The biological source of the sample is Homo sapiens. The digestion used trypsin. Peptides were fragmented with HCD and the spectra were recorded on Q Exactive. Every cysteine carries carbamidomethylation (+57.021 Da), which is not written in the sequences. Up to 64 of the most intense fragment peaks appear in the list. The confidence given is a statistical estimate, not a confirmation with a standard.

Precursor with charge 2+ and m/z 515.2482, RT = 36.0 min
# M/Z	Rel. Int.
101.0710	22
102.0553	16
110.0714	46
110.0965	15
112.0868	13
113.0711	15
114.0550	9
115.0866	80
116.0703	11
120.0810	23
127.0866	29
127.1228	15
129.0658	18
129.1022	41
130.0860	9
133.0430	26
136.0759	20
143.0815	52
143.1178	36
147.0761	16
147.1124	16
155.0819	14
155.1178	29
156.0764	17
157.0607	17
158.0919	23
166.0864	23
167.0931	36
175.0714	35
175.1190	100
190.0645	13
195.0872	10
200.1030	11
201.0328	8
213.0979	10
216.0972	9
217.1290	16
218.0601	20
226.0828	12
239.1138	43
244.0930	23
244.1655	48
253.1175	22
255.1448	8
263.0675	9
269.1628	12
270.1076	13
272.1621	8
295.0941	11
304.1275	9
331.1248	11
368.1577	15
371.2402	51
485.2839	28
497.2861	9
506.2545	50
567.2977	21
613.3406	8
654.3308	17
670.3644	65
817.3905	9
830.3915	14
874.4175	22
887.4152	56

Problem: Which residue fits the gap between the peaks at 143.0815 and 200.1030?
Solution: The gap amounts to 57.0215; the matching residue is glycine (G) at residue mass 57.0215.

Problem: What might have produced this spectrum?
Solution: AAGCGQNPVR
Estimated confidence: 99%

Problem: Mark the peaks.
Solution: 175.12 [y1], 371.24 [y3], 485.28 [y4], 613.34 [y5], 670.36 [y6], 830.39 [y7], 887.42 [y8], 143.08 [b2], 200.10 [b3], 158.09 [y1-NH3], 115.09 [a2], 101.07 [Imm-Q], 112.09 [Imm-R-NH3], 133.04 [Imm-C(cam)]

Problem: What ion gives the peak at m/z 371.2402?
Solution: Peak at m/z 371.2402, assigned y3: the last 3 residues (PVR), charge 1+.

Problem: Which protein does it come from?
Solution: Acetyl-CoA acetyltransferase, cytosolic (ACAT2, Q9BWD1), residues 62 to 71.

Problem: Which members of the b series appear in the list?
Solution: b2 and b3.